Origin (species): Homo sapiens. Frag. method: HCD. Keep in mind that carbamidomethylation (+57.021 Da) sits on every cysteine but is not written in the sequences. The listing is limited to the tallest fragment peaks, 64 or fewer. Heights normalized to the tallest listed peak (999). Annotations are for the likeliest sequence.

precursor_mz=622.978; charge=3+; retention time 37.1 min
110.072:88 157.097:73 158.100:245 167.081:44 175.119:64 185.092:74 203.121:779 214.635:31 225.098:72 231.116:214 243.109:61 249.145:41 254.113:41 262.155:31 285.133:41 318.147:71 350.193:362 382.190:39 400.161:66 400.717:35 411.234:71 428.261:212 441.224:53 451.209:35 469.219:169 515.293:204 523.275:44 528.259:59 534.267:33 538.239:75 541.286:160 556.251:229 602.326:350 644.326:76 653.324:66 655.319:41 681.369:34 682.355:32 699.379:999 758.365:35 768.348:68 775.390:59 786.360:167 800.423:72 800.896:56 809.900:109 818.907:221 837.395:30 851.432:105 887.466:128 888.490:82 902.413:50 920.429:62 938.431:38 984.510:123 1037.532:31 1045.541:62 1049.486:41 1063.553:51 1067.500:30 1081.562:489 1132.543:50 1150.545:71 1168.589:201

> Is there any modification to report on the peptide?
Negative.

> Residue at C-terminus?
Residue: arginine (R).

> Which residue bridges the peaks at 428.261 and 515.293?
Gap: 87.032 | Match: serine (S) | Residue mass: 87.032

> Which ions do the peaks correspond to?
175.119,y1+
428.261,y4+
214.635,y4++
515.293,y5+
602.326,y6+
699.379,y7+
350.193,y7++
800.423,y8+
400.717,y8++
887.466,y9+
984.510,y10+
1081.562,y11+
541.286,y11++
1168.589,y12+
653.324,y13++
775.390,y15++
818.907,y16++
231.116,b2+
318.147,b3+
786.360,b7+
1067.500,b10+
411.234,y4-NH3+
249.145,y5-H2O++
681.369,y7-H2O+
682.355,y7-NH3+
1063.553,y11-H2O+
644.326,y13-H2O++
809.900,y16-H2O++
768.348,b7-H2O+
1049.486,b10-H2O+
1150.545,b11-H2O+
203.121,a2+
758.365,a7+
157.097,int(GV)
167.081,int(SP-H2O)
185.092,int(SP)
225.098,int(HS)
285.133,int(FH)
382.190,int(PFH)
469.219,int(SPFH)
110.072,imm H

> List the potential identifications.
- MVSPFHSPPSTPSSPGVR [99%]

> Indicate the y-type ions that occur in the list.
y1, y4, y5, y6, y7, y8, y9, y10, y11, y12, y13, y15 and y16.